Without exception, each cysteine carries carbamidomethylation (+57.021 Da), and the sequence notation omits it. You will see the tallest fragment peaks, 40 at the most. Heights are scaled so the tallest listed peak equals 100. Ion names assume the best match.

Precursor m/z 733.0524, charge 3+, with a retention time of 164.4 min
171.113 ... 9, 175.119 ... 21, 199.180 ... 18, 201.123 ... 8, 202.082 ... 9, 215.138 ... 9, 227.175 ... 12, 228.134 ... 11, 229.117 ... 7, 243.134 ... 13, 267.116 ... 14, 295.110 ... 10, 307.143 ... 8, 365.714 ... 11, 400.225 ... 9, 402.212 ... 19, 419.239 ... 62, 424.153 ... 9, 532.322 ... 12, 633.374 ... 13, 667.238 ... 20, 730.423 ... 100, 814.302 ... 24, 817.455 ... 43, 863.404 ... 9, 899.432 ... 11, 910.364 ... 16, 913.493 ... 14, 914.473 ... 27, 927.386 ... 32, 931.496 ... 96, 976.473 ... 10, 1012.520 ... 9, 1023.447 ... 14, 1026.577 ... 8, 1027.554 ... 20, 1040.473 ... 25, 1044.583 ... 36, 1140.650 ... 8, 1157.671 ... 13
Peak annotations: 175.12: y_1; 199.18: internal LL-CO; 202.08: internal NS; 215.14: internal TI; 227.18: internal LL; 228.13: internal LN; 267.12: a_2; 295.11: b_2; 365.71: y_6++; 400.23: y_7-H2O++; 402.21: y_3-NH3; 419.24: y_3; 424.15: b_3; 532.32: y_4; 633.37: y_5; 667.24: b_5; 730.42: y_6; 814.30: b_6; 817.46: y_7; 910.36: b_7-NH3; 913.49: y_8-H2O; 914.47: y_8-NH3; 927.39: b_7; 931.50: y_8; 976.47: b_8-CH4SO; 1023.45: b_8-NH3; 1026.58: y_9-H2O; 1027.55: y_9-NH3; 1040.47: b_8; 1044.58: y_9; 1157.67: y_10
Candidates, best first:
* M[+15.9949]FENEFLLLLNSPTIPFR	99%
Modified residues: oxidation on M1
Chemical formula: C103H157N23O28S
Precursor mass error: +2.9 ppm
Taxon: Mus musculus
Order not fixed by the main ion series: M1-F2, N4-E5, P16-F17

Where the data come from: Organism(s): Mus musculus. Recorded for this sample: material: whole brain; genotype: wild type (Grb2 fl/fl control). Proteins were proteolysed with trypsin. Fragmentation: HCD; instrument: Q Exactive Plus.